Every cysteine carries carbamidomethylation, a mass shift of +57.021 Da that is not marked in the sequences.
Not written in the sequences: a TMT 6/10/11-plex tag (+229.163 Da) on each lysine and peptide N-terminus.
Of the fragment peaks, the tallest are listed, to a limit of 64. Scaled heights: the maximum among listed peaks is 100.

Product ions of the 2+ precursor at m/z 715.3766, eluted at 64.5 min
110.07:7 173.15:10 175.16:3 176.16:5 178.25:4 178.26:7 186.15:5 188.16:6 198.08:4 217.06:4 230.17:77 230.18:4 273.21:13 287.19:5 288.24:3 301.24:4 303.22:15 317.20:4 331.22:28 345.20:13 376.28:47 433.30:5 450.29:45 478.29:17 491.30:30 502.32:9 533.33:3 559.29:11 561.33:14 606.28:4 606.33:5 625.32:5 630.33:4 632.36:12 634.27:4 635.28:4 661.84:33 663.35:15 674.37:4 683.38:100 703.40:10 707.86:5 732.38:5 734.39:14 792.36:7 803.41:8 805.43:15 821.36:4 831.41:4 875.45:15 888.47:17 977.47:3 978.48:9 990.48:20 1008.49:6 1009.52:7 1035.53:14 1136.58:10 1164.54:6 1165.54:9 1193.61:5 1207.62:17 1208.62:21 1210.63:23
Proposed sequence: TFM[Oxidation]AAGDDK
Probability: 99%
Mods: oxidation on M3
Formula: C56[13C]8H102N12[15N]2O20S
Calculated monoisotopic mass: 1428.7325 Da
Share of listed intensity explained: 61%
Bond coverage: 8 of 8
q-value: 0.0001
Source protein: TRAP dicarboxylate transporter-DctP subunit (Dhaf_1793, B8FQE9)
Organism: Desulfitobacterium hafniense
Residues the ladder does not order: none
Ion assignments: 683.38 [precursor-CH4SO^2+], 230.17 [tag ion], 376.28 [y1], 450.29 [a2], 491.30 [y2], 331.22 [b1], 990.48 [b8-CH4SO], 478.29 [b2], 888.47 [y7-CH4SO], 663.35 [y4], 875.45 [b7-CH4SO], 303.22 [a1], 805.43 [y6], 561.33 [b3-CH4SO], 734.39 [y5], 1035.53 [y8-CH4SO], 632.36 [b4-CH4SO], 703.40 [b5-CH4SO], 625.32 [b3], 606.33 [y3]

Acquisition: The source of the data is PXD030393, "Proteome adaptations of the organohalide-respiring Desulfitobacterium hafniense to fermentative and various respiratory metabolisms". The sample comes from Desulfitobacterium hafniense DCB-2. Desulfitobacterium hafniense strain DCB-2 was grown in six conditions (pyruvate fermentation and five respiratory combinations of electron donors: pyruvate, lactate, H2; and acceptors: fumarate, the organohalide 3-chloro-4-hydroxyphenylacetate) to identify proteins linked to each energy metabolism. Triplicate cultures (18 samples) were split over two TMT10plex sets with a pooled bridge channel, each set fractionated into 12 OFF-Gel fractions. Sample conditions: strain: DCB-2; material: cells; extract: OFF-Gel peptide fraction; fraction: 01. Proteins were proteolysed with trypsin. MS2 spectra: HCD, acquired on Orbitrap Fusion Lumos.